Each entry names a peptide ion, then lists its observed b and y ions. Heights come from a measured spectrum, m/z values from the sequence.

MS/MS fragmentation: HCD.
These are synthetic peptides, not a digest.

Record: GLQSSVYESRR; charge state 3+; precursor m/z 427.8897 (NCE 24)
171.1128 (9%) b2
175.1190 (2%) y1
209.6297 (1%) y3 2+
274.1510 (1%) y4 2+
299.1714 (2%) b3
355.6826 (5%) y5 2+
386.2034 (1%) b4
405.2169 (3%) y6 2+
418.2521 (1%) y3
448.7329 (9%) y7 2+
492.2489 (57%) y8 2+
556.2782 (100%) y9 2+
612.8202 (1%) y10 2+
710.3580 (1%) y5
896.4584 (1%) y7

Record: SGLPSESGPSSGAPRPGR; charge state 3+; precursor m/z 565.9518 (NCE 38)
145.0608 (5%) b2
175.1190 (11%) y1
258.1448 (9%) b3
329.1932 (16%) y3
355.7065 (2%) y7 2+
399.2225 (3%) y8 2+
442.7385 (3%) y9 2+
491.2649 (25%) y10 2+
519.7756 (37%) y11 2+
563.2916 (84%) y12 2+
582.3470 (3%) y5
627.8129 (43%) y13 2+
671.3289 (100%) y14 2+
710.4056 (2%) y7
719.8553 (69%) y15 2+
1125.5759 (2%) y12

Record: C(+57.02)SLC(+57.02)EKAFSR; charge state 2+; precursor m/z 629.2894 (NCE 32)
175.1190 (56%) y1
248.0699 (52%) b2
262.1510 (19%) y2
361.1540 (29%) b3
409.2194 (25%) y3
449.2160 (33%) y7 2+
480.2565 (51%) y4
505.7580 (32%) y8 2+
521.1847 (5%) b4
549.2740 (39%) y9 2+
608.3515 (47%) y5
737.3940 (58%) y6
849.3593 (7%) b7
897.4247 (100%) y7
996.4277 (3%) b8
1010.5088 (50%) y8
1097.5408 (17%) y9

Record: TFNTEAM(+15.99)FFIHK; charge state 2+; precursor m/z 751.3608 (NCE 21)
147.1128 (12%) y1
249.1234 (26%) b2
284.1717 (27%) y2
363.1663 (10%) b3
397.2558 (14%) y3
464.2140 (11%) b4
544.3242 (11%) y4
570.2813 (4%) y9 2+
593.2566 (13%) b5
627.3028 (100%) y10 2+
664.2937 (4%) b6
678.3081 (5%) b11 2+
691.3926 (10%) y5
700.8370 (12%) y11 2+
811.3291 (3%) b7
838.4280 (13%) y6
909.4651 (38%) y7
958.3975 (4%) b8
1038.5077 (20%) y8
1105.4659 (6%) b9
1139.5554 (24%) y9
1218.5499 (8%) b10
1253.5983 (26%) y10
1355.6089 (10%) b11

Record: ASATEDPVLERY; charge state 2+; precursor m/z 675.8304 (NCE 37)
159.0764 (8%) b2
182.0812 (1%) y1
230.1135 (1%) b3
331.1612 (2%) b4
338.1823 (8%) y2
388.7187 (3%) y6 2+
460.2038 (1%) b5
467.2249 (6%) y3
575.2308 (1%) b6
580.3090 (11%) y4
679.3774 (5%) y5
776.4301 (100%) y6
891.4570 (12%) y7
1020.4996 (8%) y8
1121.5474 (7%) y9
1192.5845 (3%) y10
1279.6165 (1%) y11

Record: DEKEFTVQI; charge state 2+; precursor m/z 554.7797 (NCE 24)
132.1019 (47%) y1
245.0768 (22%) b2
260.1605 (92%) y2
359.2289 (11%) y3
373.1718 (5%) b3
375.6689 (9%) b6 2+
425.2031 (21%) b7 2+
460.2766 (6%) y4
489.2324 (46%) b8 2+
502.2144 (13%) b4
607.3450 (3%) y5
649.2828 (27%) b5
736.3876 (2%) y6
750.3304 (68%) b6
849.3989 (100%) b7
864.4825 (14%) y7
977.4575 (45%) b8

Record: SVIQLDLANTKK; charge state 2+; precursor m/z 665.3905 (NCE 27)
147.1128 (6%) y1
187.1077 (43%) b2
275.2078 (3%) y2
300.1918 (22%) b3
376.2554 (5%) y3
428.2504 (16%) b4
451.7689 (1%) y8 2+
490.2984 (10%) y4
515.7982 (21%) y9 2+
541.3344 (7%) b5
561.3355 (13%) y5
572.3402 (100%) y10 2+
621.8745 (5%) y11 2+
656.3614 (12%) b6
674.4196 (22%) y6
769.4454 (2%) b7
789.4465 (47%) y7
840.4825 (2%) b8
902.5306 (55%) y8
954.5255 (1%) b9
1030.5891 (41%) y9
1055.5731 (1%) b10
1143.6732 (20%) y10
1183.6681 (1%) b11

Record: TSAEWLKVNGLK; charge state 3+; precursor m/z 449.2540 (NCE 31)
147.1128 (42%) y1
189.0870 (33%) b2
260.1969 (7%) y2
317.2183 (8%) y3
329.7159 (7%) y6 2+
386.2580 (6%) y7 2+
389.1667 (3%) b4
431.2613 (22%) y4
479.2976 (65%) y8 2+
515.2719 (3%) b9 2+
530.3297 (46%) y5
543.8190 (41%) y9 2+
579.3375 (84%) y10 2+
622.8535 (100%) y11 2+
658.4246 (70%) y6
688.3301 (2%) b6
771.5087 (50%) y7
957.5880 (30%) y8
1086.6306 (8%) y9

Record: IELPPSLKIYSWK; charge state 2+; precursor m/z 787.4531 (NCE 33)
147.1128 (13%) y1
243.1339 (78%) b2
333.1921 (5%) y2
356.2180 (7%) b3
420.2242 (4%) y3
512.7949 (1%) y8 2+
561.3213 (22%) y9 2+
583.2875 (7%) y4
609.8477 (100%) y10 2+
666.3897 (7%) y11 2+
696.3715 (6%) y5
824.4665 (3%) y6
937.5505 (1%) y7
1024.5826 (6%) y8
1121.6354 (29%) y9
1218.6881 (35%) y10
1331.7722 (2%) y11

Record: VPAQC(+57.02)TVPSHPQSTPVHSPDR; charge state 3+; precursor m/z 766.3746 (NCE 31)
175.1190 (37%) y1
197.1284 (27%) b2
268.1656 (11%) b3
562.2782 (18%) y10 2+
610.8046 (68%) y11 2+
657.3025 (13%) b6
679.3340 (13%) y12 2+
756.3709 (25%) b7
771.3764 (100%) y14 2+
807.4108 (47%) y7
820.9106 (17%) y15 2+
871.4344 (20%) y16 2+
951.4498 (64%) y17 2+
995.4905 (28%) y9
1015.4791 (20%) y18 2+
1050.9976 (36%) y19 2+
1077.5146 (25%) b10
1099.5240 (16%) y20 2+
1123.5491 (16%) y10
1220.6018 (49%) y11
1541.7455 (13%) y14

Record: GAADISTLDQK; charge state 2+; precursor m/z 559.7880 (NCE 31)
129.0659 (29%) b2
147.1128 (32%) y1
200.1030 (16%) b3
275.1714 (10%) y2
315.1299 (26%) b4
390.1983 (9%) y3
428.2140 (8%) b5
503.2824 (9%) y4
604.3301 (13%) y5
691.3621 (51%) y6
804.4462 (13%) y7
919.4731 (100%) y8
990.5102 (9%) y9

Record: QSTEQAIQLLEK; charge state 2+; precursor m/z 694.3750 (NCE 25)
147.1128 (33%) y1
216.0979 (36%) b2
276.1554 (78%) y2
317.1456 (9%) b3
389.2395 (60%) y3
446.1881 (20%) b4
471.7846 (6%) y8 2+
502.3235 (51%) y4
536.3058 (5%) y9 2+
574.2467 (8%) b5
586.8297 (5%) y10 2+
630.3821 (86%) y5
645.2839 (9%) b6
743.4662 (69%) y6
758.3679 (12%) b7
814.5033 (100%) y7
886.4265 (10%) b8
942.5618 (56%) y8
999.5106 (10%) b9
1071.6045 (31%) y9
1112.5946 (8%) b10
1172.6521 (44%) y10
1241.6372 (7%) b11
1259.6842 (13%) y11

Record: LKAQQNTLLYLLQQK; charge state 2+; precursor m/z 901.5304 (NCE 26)
147.1128 (62%) y1
242.1863 (73%) b2
275.1714 (51%) y2
313.2234 (23%) b3
403.2299 (69%) y3
441.2820 (13%) b4
516.3140 (95%) y4
569.3406 (13%) b5
587.3350 (12%) b10 2+
629.3981 (72%) y5
643.8770 (21%) b11 2+
683.3835 (11%) b6
745.4223 (9%) y12 2+
780.9409 (28%) y13 2+
792.4614 (100%) y6
828.4776 (23%) b14 2+
844.9883 (38%) y14 2+
897.5153 (36%) b8
905.5455 (61%) y7
1010.5993 (76%) b9
1018.6295 (43%) y8
1119.6772 (29%) y9
1173.6626 (54%) b10
1233.7201 (49%) y10
1286.7467 (51%) b11
1361.7787 (38%) y11
1399.8308 (61%) b12
1489.8373 (23%) y12
1560.8744 (50%) y13

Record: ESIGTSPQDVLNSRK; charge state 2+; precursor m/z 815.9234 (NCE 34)
147.1128 (4%) y1
217.0819 (18%) b2
303.2139 (3%) y2
330.1660 (1%) b3
387.1874 (2%) b4
390.2459 (8%) y3
480.2671 (2%) y8 2+
488.2351 (1%) b5
504.2889 (16%) y4
528.7935 (32%) y9 2+
572.3094 (11%) y10 2+
575.2672 (1%) b6
617.3729 (22%) y5
622.8333 (1%) y11 2+
651.3441 (8%) y12 2+
707.8860 (5%) y13 2+
716.4413 (35%) y6
751.4021 (2%) y14 2+
831.4683 (25%) y7
959.5269 (12%) y8
1056.5796 (100%) y9
1143.6117 (39%) y10
1244.6593 (13%) y11
1301.6808 (33%) y12
1414.7649 (3%) y13